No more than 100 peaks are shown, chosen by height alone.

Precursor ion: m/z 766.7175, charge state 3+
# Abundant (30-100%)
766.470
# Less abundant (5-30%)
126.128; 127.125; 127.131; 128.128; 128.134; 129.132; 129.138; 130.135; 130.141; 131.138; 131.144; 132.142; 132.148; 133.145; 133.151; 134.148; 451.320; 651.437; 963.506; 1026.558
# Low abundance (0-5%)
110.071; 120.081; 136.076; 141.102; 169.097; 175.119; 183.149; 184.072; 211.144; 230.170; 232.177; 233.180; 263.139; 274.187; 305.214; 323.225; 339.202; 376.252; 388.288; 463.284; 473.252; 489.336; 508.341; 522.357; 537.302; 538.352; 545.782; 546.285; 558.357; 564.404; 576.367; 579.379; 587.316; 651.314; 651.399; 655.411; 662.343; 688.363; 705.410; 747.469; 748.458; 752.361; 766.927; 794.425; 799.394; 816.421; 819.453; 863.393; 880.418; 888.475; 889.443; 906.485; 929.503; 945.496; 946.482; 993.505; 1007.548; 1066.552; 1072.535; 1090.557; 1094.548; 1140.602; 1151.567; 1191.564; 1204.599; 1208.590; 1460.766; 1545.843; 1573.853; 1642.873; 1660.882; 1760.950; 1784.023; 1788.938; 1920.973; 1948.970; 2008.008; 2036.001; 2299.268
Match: [TMTpro]-ALSENSGMNPIQTM[Oxidation]TEVR
Conf.: confident
Modified residues: a TMTpro tag on the N-terminus and oxidation on M14
Chemical formula: C88[13C]7H161N25[15N]2O34S2
Explained intensity: 55%
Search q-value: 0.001
Protein's organism: Rattus norvegicus
Observed mass: 2297.131 Da
Cleavage: one end was not made by the enzyme
Order not shown by the fragments: M14-E16
Interpreted peaks:
126.128,reporter
127.125,reporter
127.131,reporter
128.128,reporter
128.134,reporter
129.132,reporter
129.138,reporter
130.135,reporter
130.141,reporter
131.138,reporter
131.144,reporter
132.142,reporter
132.148,reporter
133.145,reporter
133.151,reporter
134.148,reporter
175.119,y1
274.187,y2
305.214,tag ion
339.202,internal-PIQ
376.252,b1
489.336,b2
545.782,y9(2+)
546.285,y9(2+)+i
558.357,b3-H2O
576.367,b3
587.316,y5-CH4SO
651.314,y5
688.363,y6-CH4SO
705.410,b4
752.361,y6
816.421,y7-CH4SO
819.453,b5
863.393,y7-NH3
880.418,y7
888.475,b6-H2O
906.485,b6
929.503,y8-CH4SO
945.496,b7-H2O
946.482,b7-NH3
963.506,b7
993.505,y8
1026.558,y9-CH4SO
1066.552,a8
1090.557,y9
1094.548,b8
1140.602,y10-CH4SO
1191.564,b9-NH3
1204.599,y10
1208.590,b9

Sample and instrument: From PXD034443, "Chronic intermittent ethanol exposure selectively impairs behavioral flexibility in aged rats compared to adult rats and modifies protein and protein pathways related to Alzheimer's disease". The origin of the sample is Rattus norvegicus. Experimental condition: material: hippocampus; time: young adult (8 weeks old at start); tmt mix: ethanol gavage and water gavage rats; fraction: 20. The protein sample was treated with trypsin for digestion. Data were collected on Q Exactive HF.